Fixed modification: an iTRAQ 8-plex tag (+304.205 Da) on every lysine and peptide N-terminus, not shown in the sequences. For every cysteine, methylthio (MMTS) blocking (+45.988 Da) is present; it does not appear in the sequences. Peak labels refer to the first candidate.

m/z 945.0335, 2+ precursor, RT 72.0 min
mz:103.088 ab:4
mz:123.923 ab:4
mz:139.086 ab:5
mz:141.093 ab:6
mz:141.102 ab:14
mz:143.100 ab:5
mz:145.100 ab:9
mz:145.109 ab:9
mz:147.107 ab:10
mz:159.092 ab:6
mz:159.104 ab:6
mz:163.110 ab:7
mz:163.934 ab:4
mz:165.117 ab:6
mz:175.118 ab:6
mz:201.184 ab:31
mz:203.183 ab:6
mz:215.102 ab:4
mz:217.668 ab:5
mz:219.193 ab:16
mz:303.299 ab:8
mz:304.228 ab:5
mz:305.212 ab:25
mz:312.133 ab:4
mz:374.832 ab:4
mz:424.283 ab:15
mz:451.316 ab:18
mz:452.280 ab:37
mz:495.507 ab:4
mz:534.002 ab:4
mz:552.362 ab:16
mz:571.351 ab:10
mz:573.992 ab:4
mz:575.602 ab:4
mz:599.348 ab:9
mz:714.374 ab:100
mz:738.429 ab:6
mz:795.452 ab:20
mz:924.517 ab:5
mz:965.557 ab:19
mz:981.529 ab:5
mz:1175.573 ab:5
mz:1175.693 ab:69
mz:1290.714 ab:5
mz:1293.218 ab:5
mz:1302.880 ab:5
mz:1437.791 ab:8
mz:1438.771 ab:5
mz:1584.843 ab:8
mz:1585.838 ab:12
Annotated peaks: whole tag (305.212); a1 (424.283); y1 (451.316); b1 (452.280); y2 (552.362); a2 (571.351); b2 (599.348); b3 (714.374); y4 (738.429); y5 (795.452); b5 (924.517); y7 (965.557); b6 (981.529); y9 (1175.693); y10 (1290.714); y11 (1437.791); b11 (1438.771)
Interpretation: FFDPLGLGGETK, probability 0.99
Modifications: only the fixed ones | Formula: C74[13C]14H137N19[15N]2O24 | Mass error: -1.7 ppm | Share of listed intensity explained: 61% | Bond coverage: 9 of 11 | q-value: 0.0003 | Protein match: Chlorophyll a-b binding protein, chloroplastic (LOC123189406, W5AY52) | Measured neutral mass: 1888.052 Da | Residues whose order the peaks leave open: P4-L5, G9-E10

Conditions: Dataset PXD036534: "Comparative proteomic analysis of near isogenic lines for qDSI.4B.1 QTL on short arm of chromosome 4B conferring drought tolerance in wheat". Taxon: Triticum aestivum. Sample details: strain: near-isogenic line pair qDSI.4B.1-8; material: flag leaf; time: 7 days after anthesis; fraction: 8. Digestion enzyme: trypsin. Run on Q Exactive HF.